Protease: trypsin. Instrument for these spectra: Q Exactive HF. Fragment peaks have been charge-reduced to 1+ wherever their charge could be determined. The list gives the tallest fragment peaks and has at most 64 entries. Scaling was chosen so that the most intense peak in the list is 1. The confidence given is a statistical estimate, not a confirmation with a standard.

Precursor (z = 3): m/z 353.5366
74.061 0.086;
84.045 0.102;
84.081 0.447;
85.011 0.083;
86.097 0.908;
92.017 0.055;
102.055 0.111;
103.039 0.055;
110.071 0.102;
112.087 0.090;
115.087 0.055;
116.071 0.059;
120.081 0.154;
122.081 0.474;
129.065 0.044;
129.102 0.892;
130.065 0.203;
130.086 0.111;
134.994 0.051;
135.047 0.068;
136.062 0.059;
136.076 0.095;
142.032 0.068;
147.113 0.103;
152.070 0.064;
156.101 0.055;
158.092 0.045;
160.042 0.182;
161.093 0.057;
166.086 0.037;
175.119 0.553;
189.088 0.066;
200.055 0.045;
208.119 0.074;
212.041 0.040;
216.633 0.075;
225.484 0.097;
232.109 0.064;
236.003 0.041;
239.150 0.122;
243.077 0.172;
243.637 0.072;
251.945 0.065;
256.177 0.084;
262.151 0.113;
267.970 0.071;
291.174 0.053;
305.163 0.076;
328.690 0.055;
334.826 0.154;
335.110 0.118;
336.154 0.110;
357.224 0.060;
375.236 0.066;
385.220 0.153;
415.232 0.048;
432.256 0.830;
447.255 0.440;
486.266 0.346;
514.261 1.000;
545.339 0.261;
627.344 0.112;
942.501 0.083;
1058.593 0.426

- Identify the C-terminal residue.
  That is arginine (R).

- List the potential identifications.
  VREEIKER
Posterior probability: 98%

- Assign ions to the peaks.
  175.119: y1; 432.256: y3; 216.633: y3^2+; 545.339: y4; 256.177: b2; 385.220: b3; 514.261: b4; 627.344: b5; 158.092: y1-NH3; 415.232: y3-NH3; 208.119: y3-NH3^2+; 328.690: y5-H2O^2+; 942.501: y7-NH3; 239.150: b2-NH3; 120.081: b2-NH3^2+; 357.224: a3; 486.266: a4; 1058.593: p; 84.045: E-H2O immonium; 84.081: K-NH3 immonium; 86.097: L/I immonium; 102.055: E immonium; 112.087: R-NH3 immonium

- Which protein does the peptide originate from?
  Ubiquitin carboxyl-terminal hydrolase 15 (UBP15, P50101, Saccharomyces cerevisiae), residues 559 to 566.